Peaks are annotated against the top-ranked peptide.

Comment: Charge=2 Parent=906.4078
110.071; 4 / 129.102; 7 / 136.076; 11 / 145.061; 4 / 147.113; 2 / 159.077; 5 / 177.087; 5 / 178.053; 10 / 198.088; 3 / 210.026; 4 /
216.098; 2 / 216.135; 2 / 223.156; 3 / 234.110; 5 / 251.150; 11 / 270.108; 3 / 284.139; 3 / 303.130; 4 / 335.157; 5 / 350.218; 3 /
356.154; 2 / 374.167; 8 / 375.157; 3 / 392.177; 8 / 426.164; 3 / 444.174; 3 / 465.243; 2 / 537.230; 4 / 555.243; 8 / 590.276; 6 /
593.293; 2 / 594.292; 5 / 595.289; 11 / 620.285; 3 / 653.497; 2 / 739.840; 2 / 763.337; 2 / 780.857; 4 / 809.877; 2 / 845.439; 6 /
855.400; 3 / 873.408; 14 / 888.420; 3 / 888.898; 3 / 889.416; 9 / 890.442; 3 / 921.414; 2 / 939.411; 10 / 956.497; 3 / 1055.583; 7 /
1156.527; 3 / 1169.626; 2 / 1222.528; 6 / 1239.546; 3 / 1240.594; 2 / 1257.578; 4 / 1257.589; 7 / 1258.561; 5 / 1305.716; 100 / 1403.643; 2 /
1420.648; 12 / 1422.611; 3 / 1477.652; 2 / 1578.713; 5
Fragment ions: 177.087 is y2; 234.110 is y3; 335.157 is y4; 392.177 is y5; 555.243 is y6; 939.411 is y10; 1222.528 is y12; 159.077 is b2; 375.157 is b4; 590.276 is b6; 873.408 is b8; 1156.527 is b11; 1257.578 is b12; 1420.648 is b13; 1477.652 is b14; 1578.713 is b15; 216.098 is y3-18; 374.167 is y5-18; 537.230 is y6-18; 270.108 is b3-18; 444.174 is b5-18; 855.400 is b8-18; 1239.546 is b12-18; 620.285 is b12-18^2+; 780.857 is b15-18^2+; 303.130 is internal GTGS; 136.076 is imm. Y
Rank 1: ASESSKPWPDATYGTGSA, probability 99%
PTMs: none
Theoretical neutral mass: 1810.8010 Da
Share of listed intensity explained: 38%
Bonds covered: 10 of 17
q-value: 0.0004
Precursor neutral mass: 1810.801 Da
Peptide ends: one end was not made by the enzyme
Residues whose order the peaks leave open: A1-S2, E3-S4, S5-K6, P7-W8, P9-A11, S17-A18

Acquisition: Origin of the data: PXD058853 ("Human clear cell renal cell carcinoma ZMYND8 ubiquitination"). The sample originates from Homo sapiens. Conditions of this sample: strain: HEK293T; material: cell lysate immunoprecipitate; genotype: overexpression of tagged ZMYND8, ubiquitin and SPOP. Protein cleavage by trypsin. The spectra were recorded on LTQ Orbitrap Elite. Fragment peaks have been charge-reduced to 1+ wherever their charge could be determined.